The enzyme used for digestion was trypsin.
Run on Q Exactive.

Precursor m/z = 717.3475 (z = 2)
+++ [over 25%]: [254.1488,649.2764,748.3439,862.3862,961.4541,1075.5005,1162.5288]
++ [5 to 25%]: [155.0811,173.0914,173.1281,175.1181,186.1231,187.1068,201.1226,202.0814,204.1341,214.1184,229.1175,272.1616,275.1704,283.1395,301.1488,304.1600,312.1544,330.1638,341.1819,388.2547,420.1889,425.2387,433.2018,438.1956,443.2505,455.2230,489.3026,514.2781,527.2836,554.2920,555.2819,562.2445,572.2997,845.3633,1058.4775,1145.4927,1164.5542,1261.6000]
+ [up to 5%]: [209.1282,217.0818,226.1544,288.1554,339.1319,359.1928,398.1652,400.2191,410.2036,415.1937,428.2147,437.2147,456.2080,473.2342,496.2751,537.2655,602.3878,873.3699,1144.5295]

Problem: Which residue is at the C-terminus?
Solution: It is arginine (R).

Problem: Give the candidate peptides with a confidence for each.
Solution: ATVSNVNVSEEER (very high, 99%)

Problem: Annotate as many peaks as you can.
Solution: b2-H2O (155.0811); b2 (173.0914); int(TV-CO) (173.1281); y1 (175.1181); int(NV-CO) (186.1231); int(VS) (187.1068); int(TV) (201.1226); int(SN) (202.0814); int(NV) (214.1184); int(SE) (217.0818); b3-H2O (254.1488); b3 (272.1616); int(VSN-H2O) (283.1395); int(TVS) (288.1554); int(VSN) (301.1488); y2 (304.1600); b4-H2O (341.1819); b4 (359.1928); int(VSNV) (400.2191); y3-H2O (415.1937); y3 (433.2018); b5-H2O (455.2230); b5-NH3 (456.2080); b5 (473.2342); b6-H2O (554.2920); y4 (562.2445); b6 (572.2997); y5 (649.2764); y6 (748.3439); y7-NH3 (845.3633); y7 (862.3862); y8 (961.4541); y9-NH3 (1058.4775); y9 (1075.5005); y10-NH3 (1145.4927); y10 (1162.5288); y11 (1261.6000)